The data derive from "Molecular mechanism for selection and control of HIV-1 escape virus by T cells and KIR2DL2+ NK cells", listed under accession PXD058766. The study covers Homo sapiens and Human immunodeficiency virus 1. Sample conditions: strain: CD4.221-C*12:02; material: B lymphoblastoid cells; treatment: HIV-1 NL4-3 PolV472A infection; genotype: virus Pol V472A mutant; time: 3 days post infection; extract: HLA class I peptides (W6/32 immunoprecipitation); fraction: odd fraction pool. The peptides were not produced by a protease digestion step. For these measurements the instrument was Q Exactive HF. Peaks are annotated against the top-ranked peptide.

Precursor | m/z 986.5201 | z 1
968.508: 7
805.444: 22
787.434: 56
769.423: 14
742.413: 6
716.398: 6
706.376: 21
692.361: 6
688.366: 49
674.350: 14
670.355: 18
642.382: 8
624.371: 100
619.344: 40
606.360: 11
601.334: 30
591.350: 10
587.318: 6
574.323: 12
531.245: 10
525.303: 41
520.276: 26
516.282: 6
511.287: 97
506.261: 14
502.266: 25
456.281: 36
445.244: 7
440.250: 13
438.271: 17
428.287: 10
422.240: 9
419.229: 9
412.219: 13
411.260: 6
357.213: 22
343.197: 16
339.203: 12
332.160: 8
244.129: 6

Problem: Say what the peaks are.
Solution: [(531.245, "y4"), (343.197, "b4"), (456.281, "b5 +L"), (619.344, "b6 +Y"), (706.376, "b7 +S"), (805.444, "b8 +V"), (438.271, "b5-18"), (601.334, "b6-18"), (688.366, "b7-18"), (787.434, "b8-18"), (428.287, "a5"), (591.350, "a6"), (968.508, "precursor-18"), (244.129, "int. TAA"), (357.213, "int. TAAL"), (419.229, "int. AALY")]

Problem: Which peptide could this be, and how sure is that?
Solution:
1. VTAALYSVY | 99%

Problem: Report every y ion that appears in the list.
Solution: y4.

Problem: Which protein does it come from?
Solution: Mitochondrial ubiquitin ligase activator of NFKB 1 (MUL1, Q969V5, Homo sapiens), residues 21 to 29.

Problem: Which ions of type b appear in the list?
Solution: b4, b5, b6, b7 and b8.

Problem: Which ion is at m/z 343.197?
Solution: The peak at m/z 343.197 is b4: the first 4 residues (VTAA), charge 1+.